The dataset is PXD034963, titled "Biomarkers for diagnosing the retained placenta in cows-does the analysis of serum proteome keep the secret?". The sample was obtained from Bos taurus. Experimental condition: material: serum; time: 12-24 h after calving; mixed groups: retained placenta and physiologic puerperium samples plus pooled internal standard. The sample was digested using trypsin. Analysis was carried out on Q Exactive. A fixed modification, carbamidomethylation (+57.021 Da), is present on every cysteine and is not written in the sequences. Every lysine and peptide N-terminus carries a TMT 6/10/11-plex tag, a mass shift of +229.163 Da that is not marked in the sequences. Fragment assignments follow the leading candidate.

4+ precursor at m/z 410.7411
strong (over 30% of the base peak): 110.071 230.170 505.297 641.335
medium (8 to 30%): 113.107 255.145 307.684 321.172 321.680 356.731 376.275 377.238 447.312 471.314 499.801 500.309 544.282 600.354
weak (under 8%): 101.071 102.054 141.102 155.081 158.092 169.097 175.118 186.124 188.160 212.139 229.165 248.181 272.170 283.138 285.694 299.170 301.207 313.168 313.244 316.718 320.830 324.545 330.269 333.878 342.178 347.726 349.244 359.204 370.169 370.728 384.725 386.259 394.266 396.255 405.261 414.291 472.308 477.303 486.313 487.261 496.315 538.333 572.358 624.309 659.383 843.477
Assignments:
175.12	y1
272.17	y2
359.20	y3
487.26	y4
544.28	y5
641.34	y6
321.17	y6++
499.80	y7++
377.24	b1
505.30	b2
321.68	b3++
500.31	b4++
333.88	b4+++
158.09	y1-NH3
255.15	y2-NH3
342.18	y3-NH3
624.31	y6-NH3
313.17	b3-NH3++
349.24	a1
477.30	a2
155.08	internal PG
283.14	internal PGQ
370.17	internal PGQS
101.07	imm. Q
110.07	imm. H
230.17	cleaved tag
Interpretation: FQHKPGQSPR 0.99
Modifications: only the fixed ones
Elemental formula: C68[13C]8H120N20[15N]2O18
Calculated mass: 1638.9360 Da
Order taken from the database: none